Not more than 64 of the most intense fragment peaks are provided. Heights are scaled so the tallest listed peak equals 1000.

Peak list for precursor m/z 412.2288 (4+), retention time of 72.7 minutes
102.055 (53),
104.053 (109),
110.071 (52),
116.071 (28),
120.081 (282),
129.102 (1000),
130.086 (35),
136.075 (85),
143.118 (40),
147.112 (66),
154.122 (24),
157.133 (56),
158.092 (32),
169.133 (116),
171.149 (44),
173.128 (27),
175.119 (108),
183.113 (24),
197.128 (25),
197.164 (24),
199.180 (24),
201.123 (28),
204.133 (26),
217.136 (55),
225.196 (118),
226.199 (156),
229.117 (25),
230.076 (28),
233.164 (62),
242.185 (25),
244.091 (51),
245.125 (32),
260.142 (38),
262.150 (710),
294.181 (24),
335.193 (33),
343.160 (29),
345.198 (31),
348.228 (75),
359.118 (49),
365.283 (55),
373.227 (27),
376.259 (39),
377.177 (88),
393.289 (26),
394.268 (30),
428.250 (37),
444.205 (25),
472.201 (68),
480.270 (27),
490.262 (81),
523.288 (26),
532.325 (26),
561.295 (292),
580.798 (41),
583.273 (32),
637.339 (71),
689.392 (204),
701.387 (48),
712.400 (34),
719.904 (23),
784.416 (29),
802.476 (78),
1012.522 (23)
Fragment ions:
* 102.06 = Imm-E
* 104.05 = Imm-M
* 158.09 = y1-NH3+
* 175.12 = y1+
* 217.14 = a2+
* 245.13 = y2-NH3+
* 262.15 = y2+
* 343.16 = int LDN
* 345.20 = y6++
* 359.12 = int DNE
* 373.23 = b3+
* 377.18 = y3+
* 428.25 = int KALD
* 472.20 = int LDNE
* 490.26 = y4+
* 523.29 = y9++
* 561.30 = y5+
* 580.80 = y10++
* 637.34 = y11++
* 689.39 = y6+
* 701.39 = y12++
* 802.48 = y7+
Assignment: IMKLDNEIKALDSR
Conf.: 99%
Formula: C70H124N20O23S; Calculated mass: 1644.8869 Da; Precursor mass error: -0.5 ppm; Share of listed intensity explained: 43%; Protein: DNA repair protein RAD50 (RAD50, Q92878); Species: Homo sapiens; Residues whose order the peaks leave open: I1-M2, N6-E7

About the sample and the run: The biological material was derived from Homo sapiens. Conditions of this sample: material: peripheral blood mononuclear cells; treatment: inflammatory stimulation plus dexamethasone; extract: nuclear proteins; method: Q Exactive LC-MS/MS. The protease used was trypsin. Fragmented by HCD.